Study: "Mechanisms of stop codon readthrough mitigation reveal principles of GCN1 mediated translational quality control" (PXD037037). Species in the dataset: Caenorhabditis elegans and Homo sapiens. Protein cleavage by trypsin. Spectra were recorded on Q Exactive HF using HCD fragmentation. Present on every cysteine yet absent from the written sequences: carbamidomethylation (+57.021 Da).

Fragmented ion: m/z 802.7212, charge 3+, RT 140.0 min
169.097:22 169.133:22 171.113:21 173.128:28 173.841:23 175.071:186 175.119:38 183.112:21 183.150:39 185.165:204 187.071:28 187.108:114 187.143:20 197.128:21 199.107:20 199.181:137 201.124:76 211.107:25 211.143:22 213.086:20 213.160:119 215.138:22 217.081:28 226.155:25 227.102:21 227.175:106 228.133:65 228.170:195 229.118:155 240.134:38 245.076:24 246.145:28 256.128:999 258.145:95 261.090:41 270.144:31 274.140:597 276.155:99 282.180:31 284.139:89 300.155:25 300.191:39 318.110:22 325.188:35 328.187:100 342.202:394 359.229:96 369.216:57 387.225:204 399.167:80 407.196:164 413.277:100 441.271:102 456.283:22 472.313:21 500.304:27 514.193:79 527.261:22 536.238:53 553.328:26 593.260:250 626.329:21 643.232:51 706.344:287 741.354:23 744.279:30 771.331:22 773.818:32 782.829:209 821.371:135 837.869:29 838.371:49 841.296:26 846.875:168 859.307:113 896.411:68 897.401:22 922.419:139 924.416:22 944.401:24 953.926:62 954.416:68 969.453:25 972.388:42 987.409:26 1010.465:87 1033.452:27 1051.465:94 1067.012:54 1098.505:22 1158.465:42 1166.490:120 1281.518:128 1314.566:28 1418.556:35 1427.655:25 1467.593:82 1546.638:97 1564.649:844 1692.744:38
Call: SSVILDVKPWDDETDLGEMEK (near certain)
Mods: none | Chemical formula: C104H164N24O39S | Theoretical neutral mass: 2405.1308 Da | Backbone bonds with an ion: 18 of 20 | Observed mass: 2405.142 Da | Order taken from the database: E20-K21
Peak annotations:
169.097 → int. SV-H2O
171.113 → int. LG
175.071 → b2
185.165 → int. VI-CO
187.071 → int. GE
187.108 → int. SV
199.181 → int. IL-CO
201.124 → int. LD-CO
213.160 → int. VI
217.081 → int. TD
226.155 → int. KP
227.175 → int. IL
228.170 → int. VK
229.118 → int. LD
245.076 → int. DE
246.145 → a3
256.128 → b3-H2O
258.145 → y2-H2O
261.090 → int. EM
274.140 → b3
276.155 → y2
282.180 → int. SVI-H2O
284.139 → int. PW
300.155 → int. LGE
300.191 → int. SVI
318.110 → int. GEM
328.187 → int. LDV
342.202 → int. ILD
359.229 → a4
369.216 → b4-H2O
387.225 → b4
399.167 → int. PWD
407.196 → y3
413.277 → int. SVIL
441.271 → int. VILD
456.283 → int. LDVK
472.313 → a5
500.304 → b5
514.193 → int. PWDD
527.261 → int. KPWD
536.238 → y4
593.260 → y5
643.232 → int. PWDDE
706.344 → y6
744.279 → int. PWDDET
773.818 → y13-H2O^2
782.829 → y13^2
821.371 → y7
837.869 → y14-H2O^2
838.371 → y14-H2O^2+i
846.875 → y14^2
896.411 → y15^2
922.419 → y8
953.926 → y16^2
1010.465 → y17^2
1033.452 → y9-H2O
1051.465 → y9
1067.012 → y18^2
1166.490 → y10
1281.518 → y11
1467.593 → y12
1546.638 → y13-H2O
1564.649 → y13
1692.744 → y14